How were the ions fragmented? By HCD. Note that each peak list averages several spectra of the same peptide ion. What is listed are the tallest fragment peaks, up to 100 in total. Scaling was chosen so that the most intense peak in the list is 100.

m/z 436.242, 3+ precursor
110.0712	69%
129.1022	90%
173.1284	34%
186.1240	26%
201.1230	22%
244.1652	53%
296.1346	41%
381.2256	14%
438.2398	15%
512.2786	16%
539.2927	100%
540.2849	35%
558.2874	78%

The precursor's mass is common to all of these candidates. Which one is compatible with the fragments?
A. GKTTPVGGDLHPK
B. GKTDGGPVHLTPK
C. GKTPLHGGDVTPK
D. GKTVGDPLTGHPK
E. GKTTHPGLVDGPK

D

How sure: 99%
Ion assignments: 110.0712 Imm-H, 129.1022 y1-H2O, 173.1284 int. TV-CO, 186.1240 b2, 201.1230 int. TV, 244.1652 y2, 296.1346 int. TGH, 381.2256 y3, 438.2398 y4, 539.2927 y5, 558.2874 b6